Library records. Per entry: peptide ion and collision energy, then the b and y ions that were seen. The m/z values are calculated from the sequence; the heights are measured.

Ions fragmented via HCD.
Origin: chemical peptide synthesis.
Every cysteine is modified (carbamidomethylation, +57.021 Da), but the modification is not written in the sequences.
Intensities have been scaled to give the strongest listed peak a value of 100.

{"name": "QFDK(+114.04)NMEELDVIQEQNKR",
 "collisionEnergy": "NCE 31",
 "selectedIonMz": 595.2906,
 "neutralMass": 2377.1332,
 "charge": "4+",
 "mzs": [565.302,686.365,621.844,750.886,802.417,507.788,458.254,915.501,674.358,545.315,401.712,816.406,175.119,417.257,873.428,1129.596,1014.569,663.334,747.342,276.134,303.214,391.161,544.607,633.299,701.676,337.683,414.898,439.695,1242.680,568.737],
 "intensities": [100,100,89,69,69,46,44,40,38,20,19,18,13,9,9,9,8,5,5,4,4,3,3,3,3,2,2,2,2,1],
 "ann": ["y9^2","y11^2","y10^2","y12^2","y6","y8^2","y7^2","y7","y5","y4","y6^2","y13^2","y1","y3","y14^2","y9","y8","y15^3","b5","b2","y2","b3","y13^3","b4","y16^3","y5^2","y10^3","b6^2","y10","b8^2"]}

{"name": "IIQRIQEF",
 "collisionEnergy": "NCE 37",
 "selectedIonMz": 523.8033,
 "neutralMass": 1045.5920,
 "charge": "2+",
 "mzs": [820.431,933.515,166.086,511.335,692.373,752.478,227.175,624.419,881.520,355.234,295.129,423.187],
 "intensities": [100,38,35,21,14,13,9,7,6,2,1,1],
 "ann": ["y6","y7","y1","b4","y5","b6","b2","b5","b7","b3","y2","y3"]}

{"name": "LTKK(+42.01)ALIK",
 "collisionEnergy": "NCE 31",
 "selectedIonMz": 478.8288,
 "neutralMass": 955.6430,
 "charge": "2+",
 "mzs": [422.287,742.519,614.424,371.763,147.113,843.566,697.461,260.197,215.139,444.318,584.377,810.545,513.340,373.281,292.692,349.234,343.234],
 "intensities": [100,76,62,60,54,49,39,21,20,20,19,11,8,7,2,2,1],
 "ann": ["y7^2","y6","y5","y6^2","y1","y7","b6","y2","b2","y4","b5","b7","b4","y3","b5^2","b6^2","b3"]}

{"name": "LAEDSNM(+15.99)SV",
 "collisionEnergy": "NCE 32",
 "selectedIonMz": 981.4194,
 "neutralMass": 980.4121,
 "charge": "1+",
 "mzs": [352.154,185.128,429.198,466.197,630.273,777.308,516.230,314.171,797.298,864.340,553.229,205.118],
 "intensities": [100,71,67,60,52,52,43,37,19,17,16,8],
 "ann": ["y3","b2","b4","y4","b6","b7","b5","b3","y7","b8","y5","y2"]}